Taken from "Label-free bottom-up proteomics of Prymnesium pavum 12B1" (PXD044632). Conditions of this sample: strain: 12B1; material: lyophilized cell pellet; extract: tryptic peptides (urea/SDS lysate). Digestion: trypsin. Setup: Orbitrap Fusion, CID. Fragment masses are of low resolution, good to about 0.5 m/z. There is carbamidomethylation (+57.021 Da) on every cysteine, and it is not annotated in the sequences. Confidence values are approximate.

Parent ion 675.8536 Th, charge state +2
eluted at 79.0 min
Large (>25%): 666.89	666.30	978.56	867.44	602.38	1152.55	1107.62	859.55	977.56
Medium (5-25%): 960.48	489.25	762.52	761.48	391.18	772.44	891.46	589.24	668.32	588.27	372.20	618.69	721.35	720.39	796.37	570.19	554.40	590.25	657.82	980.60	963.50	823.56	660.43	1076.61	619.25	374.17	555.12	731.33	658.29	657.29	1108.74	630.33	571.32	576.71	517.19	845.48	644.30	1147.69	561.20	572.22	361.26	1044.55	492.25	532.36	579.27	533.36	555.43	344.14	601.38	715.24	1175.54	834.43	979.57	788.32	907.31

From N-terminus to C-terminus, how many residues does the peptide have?
Length: 13 residues.

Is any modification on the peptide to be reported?
Yes. Modification list: oxidation on M9.

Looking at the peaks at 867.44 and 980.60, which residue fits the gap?
The gap equals 113.16 and corresponds to leucine or isoleucine (L/I), which has a residue mass of 113.08.

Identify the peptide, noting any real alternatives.
VVGDLAQFM[Oxidation]VAGK (99%)

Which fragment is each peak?
374.17 (y_4), 668.32 (y_6), 796.37 (y_7), 867.44 (y_8), 980.60 (y_9), 1152.55 (y_11), 977.56 (b_9), 1076.61 (b_10), 1147.69 (b_11), 963.50 (y_9-NH3), 960.48 (b_9-NH3), 666.89 (precursor-H2O^2)